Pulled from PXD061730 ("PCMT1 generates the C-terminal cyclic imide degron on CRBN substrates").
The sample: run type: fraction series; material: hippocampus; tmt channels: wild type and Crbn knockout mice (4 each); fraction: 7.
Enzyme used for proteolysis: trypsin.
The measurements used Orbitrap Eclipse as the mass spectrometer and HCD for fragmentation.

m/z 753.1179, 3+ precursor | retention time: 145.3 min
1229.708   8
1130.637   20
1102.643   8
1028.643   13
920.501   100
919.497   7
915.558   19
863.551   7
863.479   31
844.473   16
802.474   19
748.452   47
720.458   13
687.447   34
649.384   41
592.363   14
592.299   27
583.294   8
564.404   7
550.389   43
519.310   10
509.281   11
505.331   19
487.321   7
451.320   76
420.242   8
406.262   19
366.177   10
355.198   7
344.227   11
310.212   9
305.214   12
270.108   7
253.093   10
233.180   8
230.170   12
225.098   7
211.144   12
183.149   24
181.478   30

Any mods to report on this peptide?
Yes, record a TMTpro tag on the N-terminus, deamidation on N6 and a TMTpro tag on K16.

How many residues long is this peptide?
Its length is 16 residues.

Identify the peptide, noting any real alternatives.
(tmtpro)-TVSGVN(deam)GPLVILDHVK(tmtpro)
Posterior probability: 0.99

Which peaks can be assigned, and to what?
int. PL-28: 183.15
int. PL: 211.14
int. DH-28: 225.10
int. DH: 253.09
int. N(deam)GP: 270.11
whole tag: 305.21
int. PLV: 310.21
y3^2: 344.23
int. LDH: 366.18
b1: 406.26
y1: 451.32
b2-18: 487.32
b2: 505.33
y2: 550.39
b3: 592.36
b4: 649.38
y3: 687.45
a5: 720.46
b5: 748.45
y4: 802.47
b6: 863.48
y5: 915.56
b7: 920.50
y6: 1028.64
a9: 1102.64
b9: 1130.64
b10: 1229.71

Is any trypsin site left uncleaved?
Missed sites: 0.

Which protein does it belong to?
V-type proton ATPase subunit B, brain isoform (ATP6V1B2, P21281, Homo sapiens), residues 49 to 64 (other genes whose proteins hold it: 1).